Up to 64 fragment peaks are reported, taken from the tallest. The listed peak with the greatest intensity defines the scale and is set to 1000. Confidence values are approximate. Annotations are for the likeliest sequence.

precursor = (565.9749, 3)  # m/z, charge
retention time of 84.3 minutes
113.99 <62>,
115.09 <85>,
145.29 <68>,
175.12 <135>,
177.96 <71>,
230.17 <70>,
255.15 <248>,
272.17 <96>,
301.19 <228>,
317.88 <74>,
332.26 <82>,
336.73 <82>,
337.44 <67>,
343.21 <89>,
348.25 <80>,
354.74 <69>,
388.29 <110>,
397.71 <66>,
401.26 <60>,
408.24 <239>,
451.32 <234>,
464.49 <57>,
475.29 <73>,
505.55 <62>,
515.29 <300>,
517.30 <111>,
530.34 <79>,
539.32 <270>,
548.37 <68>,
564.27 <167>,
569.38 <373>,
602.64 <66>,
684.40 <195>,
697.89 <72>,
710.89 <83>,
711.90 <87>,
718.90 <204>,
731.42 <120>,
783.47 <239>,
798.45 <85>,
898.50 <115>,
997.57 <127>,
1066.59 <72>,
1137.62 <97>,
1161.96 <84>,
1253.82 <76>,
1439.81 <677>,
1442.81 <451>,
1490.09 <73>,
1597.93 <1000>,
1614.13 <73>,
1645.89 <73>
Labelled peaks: y1 +R at 175.12, y2 +P at 272.17, y3 +A at 343.21, y5 +LL at 569.38, y6 +D at 684.40, y7 +V at 783.47, y8 +D at 898.50, y9 +V at 997.57, b7++ at 564.27, y2-NH3 at 255.15, y10-H3PO4 at 1066.59, y11-H3PO4 at 1137.62, b3-H3PO4++ at 301.19, b5-H3PO4++ at 408.24, b7-H3PO4++ at 515.29
Peptide: (+304.21)-RAS(+79.97)VDVDLLAPR (0.99)
Modifications: a TMTpro tag on the N-terminus and phosphorylation on S3
Chemical formula: C64[13C]7H124N19[15N]2O24P
Theoretical neutral mass: 1694.9041 Da
Backbone bonds with an ion: 8 of 11
Order taken from the database: R1-S3

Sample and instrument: The sample is from Rattus norvegicus. Sample conditions: material: hippocampus; time: young adult (8 weeks old at start); extract: phosphopeptide enrichment; tmt mix: ethanol gavage and water gavage rats; fraction: 3. Proteins were digested with trypsin. The mass spectrometer used for acquisition was Q Exactive HF.